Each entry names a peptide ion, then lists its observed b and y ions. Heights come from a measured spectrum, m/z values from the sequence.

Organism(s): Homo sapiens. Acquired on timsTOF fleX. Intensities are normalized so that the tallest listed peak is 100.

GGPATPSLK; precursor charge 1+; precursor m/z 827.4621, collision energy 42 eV
444.282[100] (y4)
568.273[80] (b7)
681.357[61] (b8)
384.188[49] (b5)
545.329[43] (y5)
713.419[39] (y7)

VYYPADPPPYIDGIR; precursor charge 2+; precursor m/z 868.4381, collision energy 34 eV
1027.557[100] (y9)
426.202[99] (b3)
709.319[77] (b6)
1142.584[50] (y10)
736.399[46] (y6)
288.203[31] (y2)

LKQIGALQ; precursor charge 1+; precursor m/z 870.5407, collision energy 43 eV
724.472[100] (b7)
611.388[83] (b6)
629.362[78] (y6)
757.457[52] (y7)
501.303[50] (y5)
483.329[23] (b4)

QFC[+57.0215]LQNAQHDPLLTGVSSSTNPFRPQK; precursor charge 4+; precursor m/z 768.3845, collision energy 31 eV
914.999[100] (y17²⁺)
581.304[60] (y10²⁺)
436.165[44] (b3)
702.865[42] (y13²⁺)
987.537[37] (y8)
753.389[36] (y14²⁺)
675.394[35] (y5)
621.770[31] (b10²⁺)
791.350[31] (b6)
886.489[20] (y7)
1248.633[18] (y11)
772.446[6] (y6)

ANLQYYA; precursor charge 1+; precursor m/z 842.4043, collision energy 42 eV
590.293[100] (b5)
544.240[84] (y4)
427.230[81] (b4)
299.171[78] (b3)
753.357[70] (b6)
771.367[19] (y6)
657.324[15] (y5)

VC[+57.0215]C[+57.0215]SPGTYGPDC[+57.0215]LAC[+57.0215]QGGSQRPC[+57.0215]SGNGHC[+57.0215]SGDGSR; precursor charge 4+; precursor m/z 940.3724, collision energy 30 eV
507.169[100] (b4)
762.291[66] (b7)
925.354[60] (b8)
420.137[34] (b3)
604.222[33] (b5)

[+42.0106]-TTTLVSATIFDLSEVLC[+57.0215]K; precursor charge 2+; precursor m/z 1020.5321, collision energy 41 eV
459.245[100] (b4)
519.296[99] (y4)
558.313[81] (b5)
648.339[70] (y5)
1324.682[67] (y11)
1110.550[66] (y9)
1392.726[62] (b13)
346.161[60] (b3)
1482.751[56] (y13)
716.383[51] (b7)
735.371[47] (y6)
963.482[47] (y8)
1077.583[47] (b10)
817.430[46] (b8)
930.514[45] (b9)
420.228[37] (y3)
307.143[29] (y2)
645.345[29] (b6)
848.455[22] (y7)
1395.719[14] (y12)

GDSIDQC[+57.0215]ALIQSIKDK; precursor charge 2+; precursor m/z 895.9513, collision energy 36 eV
488.199[100] (b5)
831.493[95] (y7)
590.351[84] (y5)
960.409[84] (b9)
1015.615[75] (y9)
776.288[70] (b7)
1175.645[39] (y10)
390.235[33] (y3)

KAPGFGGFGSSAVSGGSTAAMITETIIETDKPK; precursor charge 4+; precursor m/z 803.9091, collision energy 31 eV
830.945[100] (y15²⁺)
795.426[86] (y14²⁺)
1064.516[74] (b12)
582.296[73] (b13²⁺)
847.910[65] (b20²⁺)
532.762[64] (b12²⁺)
982.006[64] (y19²⁺)
244.166[63] (y2)
497.243[63] (b11²⁺)
654.323[59] (b15²⁺)
694.388[56] (y12²⁺)
1025.522[53] (y20²⁺)
625.812[52] (b14²⁺)
717.378[48] (y6)
726.349[47] (b17²⁺)
762.393[45] (b8)
1075.057[45] (y21²⁺)
501.282[43] (b5)
354.214[40] (b4)
615.325[32] (b7)
906.447[31] (b10)
1387.768[29] (y12)
993.479[29] (b11)
1044.594[28] (y9)
558.303[27] (b6)
953.496[27] (y18²⁺)
1110.575[27] (y22²⁺)
924.985[26] (y17²⁺)
588.335[24] (y5)
410.211[24] (b9²⁺)
1274.684[22] (y11)
819.415[13] (b9)
1163.584[7] (b13)